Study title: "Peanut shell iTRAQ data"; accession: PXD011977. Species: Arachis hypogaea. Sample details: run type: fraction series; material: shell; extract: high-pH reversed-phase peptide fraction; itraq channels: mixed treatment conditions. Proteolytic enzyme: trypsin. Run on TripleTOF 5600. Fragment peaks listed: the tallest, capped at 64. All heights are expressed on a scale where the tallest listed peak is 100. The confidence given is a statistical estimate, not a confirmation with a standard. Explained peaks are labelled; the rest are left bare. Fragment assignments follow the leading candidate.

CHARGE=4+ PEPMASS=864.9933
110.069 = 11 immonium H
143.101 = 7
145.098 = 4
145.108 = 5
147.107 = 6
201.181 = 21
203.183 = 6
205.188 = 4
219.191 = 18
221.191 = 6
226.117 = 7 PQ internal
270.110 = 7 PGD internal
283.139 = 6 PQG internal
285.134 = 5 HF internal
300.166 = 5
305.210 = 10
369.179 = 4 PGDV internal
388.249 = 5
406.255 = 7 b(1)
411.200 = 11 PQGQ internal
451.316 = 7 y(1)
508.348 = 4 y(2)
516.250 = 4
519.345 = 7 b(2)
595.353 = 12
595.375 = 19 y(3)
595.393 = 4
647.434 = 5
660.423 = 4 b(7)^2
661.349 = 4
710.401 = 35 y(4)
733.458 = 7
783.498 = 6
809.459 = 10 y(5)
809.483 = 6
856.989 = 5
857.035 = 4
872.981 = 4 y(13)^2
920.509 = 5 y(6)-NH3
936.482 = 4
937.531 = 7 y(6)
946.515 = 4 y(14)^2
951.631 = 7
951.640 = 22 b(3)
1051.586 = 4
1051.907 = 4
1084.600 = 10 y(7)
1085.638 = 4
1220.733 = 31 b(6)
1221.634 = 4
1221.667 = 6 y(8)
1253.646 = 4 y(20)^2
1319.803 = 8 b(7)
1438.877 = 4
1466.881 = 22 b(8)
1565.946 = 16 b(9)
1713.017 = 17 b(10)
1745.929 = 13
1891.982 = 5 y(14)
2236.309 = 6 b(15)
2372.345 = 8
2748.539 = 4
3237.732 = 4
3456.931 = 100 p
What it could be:
- (itraq8)-TLK(itraq8)PGDVFVFPQGQLHFQVN(deam)SGK(itraq8) (confident)
Mods: an iTRAQ 8-plex tag on the N-terminus, an iTRAQ 8-plex tag on K3, deamidation on N20 and an iTRAQ 8-plex tag on K23
Formula: C139[13C]21H250N39[15N]3O42
Theoretical neutral mass: 3455.9333 Da
Cleavages seen: 16 of 22